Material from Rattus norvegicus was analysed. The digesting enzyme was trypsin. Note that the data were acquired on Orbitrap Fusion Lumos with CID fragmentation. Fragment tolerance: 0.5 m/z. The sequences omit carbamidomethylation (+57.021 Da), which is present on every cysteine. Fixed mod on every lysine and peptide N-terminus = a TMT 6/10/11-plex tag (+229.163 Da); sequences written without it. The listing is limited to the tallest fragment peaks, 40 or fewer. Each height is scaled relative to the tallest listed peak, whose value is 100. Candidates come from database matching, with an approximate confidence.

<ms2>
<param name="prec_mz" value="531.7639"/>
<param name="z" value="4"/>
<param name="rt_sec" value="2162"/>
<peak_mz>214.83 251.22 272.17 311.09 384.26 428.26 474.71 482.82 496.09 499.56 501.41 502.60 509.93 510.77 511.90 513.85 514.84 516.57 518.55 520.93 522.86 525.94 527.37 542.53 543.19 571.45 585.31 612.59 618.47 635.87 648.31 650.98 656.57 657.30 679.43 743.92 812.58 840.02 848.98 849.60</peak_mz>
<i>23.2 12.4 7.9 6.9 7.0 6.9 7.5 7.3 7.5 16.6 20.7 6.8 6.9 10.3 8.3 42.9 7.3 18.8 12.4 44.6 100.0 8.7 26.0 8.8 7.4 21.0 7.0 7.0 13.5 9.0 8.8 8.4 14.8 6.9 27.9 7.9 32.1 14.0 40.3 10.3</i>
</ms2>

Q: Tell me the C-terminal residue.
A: R (arginine).

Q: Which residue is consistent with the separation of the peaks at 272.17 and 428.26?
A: That is a gap of 156.09, so it matches arginine (R) (residue mass 156.10).

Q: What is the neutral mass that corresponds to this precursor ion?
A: 2123.026 Da, calculated as (m/z − 1.00728) × 4.

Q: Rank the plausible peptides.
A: RDHESTEGPGTGQDRPR
Reliability: near certain

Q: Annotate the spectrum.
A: 214.83 = y3++; 251.22 = b2++; 272.17 = y2; 384.26 = b4++; 428.26 = y3; 501.41 = b2; 502.60 = b2 13C; 520.93 = y10++; 527.37 = precursor-H2O++++; 543.19 = y4; 571.45 = b8++; 585.31 = y11++; 618.47 = b15+++; 635.87 = y12++; 648.31 = b10++; 650.98 = b16+++; 679.43 = y13++; 743.92 = y14++; 812.58 = y15++; 840.02 = b14-H2O++; 848.98 = b14++